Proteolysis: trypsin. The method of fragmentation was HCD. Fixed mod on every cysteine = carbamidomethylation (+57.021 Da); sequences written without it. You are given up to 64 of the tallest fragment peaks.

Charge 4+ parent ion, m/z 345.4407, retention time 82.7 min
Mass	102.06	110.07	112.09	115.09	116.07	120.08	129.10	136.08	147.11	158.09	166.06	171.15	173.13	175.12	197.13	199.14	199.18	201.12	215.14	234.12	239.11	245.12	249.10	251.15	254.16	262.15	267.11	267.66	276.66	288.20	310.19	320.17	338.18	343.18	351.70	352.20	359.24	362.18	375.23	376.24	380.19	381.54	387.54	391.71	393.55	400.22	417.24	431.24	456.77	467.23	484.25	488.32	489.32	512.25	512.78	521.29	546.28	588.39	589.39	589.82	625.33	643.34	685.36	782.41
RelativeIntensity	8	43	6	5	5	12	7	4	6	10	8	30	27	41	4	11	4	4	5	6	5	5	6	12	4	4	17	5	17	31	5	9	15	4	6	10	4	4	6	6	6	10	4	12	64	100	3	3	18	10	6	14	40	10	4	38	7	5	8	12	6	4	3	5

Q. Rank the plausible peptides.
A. SIHEIPREELR
Match probability: 99%

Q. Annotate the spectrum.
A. y(1) 175.12 | y(2) 288.20 | y(3) 417.24 | y(4) 546.28 | y(5)++ 351.70 | y(6)++ 400.22 | y(7)++ 456.77 | y(8)++ 521.29 | y(9)++ 589.82 | y(9)+++ 393.55 | y(10)+++ 431.24 | b(2) 201.12 | b(3) 338.18 | b(4) 467.23 | y(1)-NH3 158.09 | y(5)-NH3 685.36 | y(5)-NH3++ 343.18 | y(6)-NH3 782.41 | y(6)-NH3++ 391.71 | b(3)-H2O 320.17 | a(2) 173.13 | a(3) 310.19 | HE-CO internal 239.11 | HE-H2O internal 249.10 | IH internal 251.15 | PR internal 254.16 | HE internal 267.11 | IHE-H2O internal 362.18 | IHE internal 380.19 | PREE internal 512.25 | PREEL internal 625.33 | E immonium 102.06 | H immonium 110.07 | R-NH3 immonium 112.09

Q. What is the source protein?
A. Nuclear receptor corepressor 2 (NCOR2, Q9Y618), residues 1424 to 1434.

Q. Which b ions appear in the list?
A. b2, b3 and b4.

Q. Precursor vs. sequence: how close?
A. The calculated value is m/z 345.4414, and the resulting error is -2.0 ppm.

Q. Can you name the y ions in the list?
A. y1, y2, y3, y4, y5, y6, y7, y8, y9 and y10.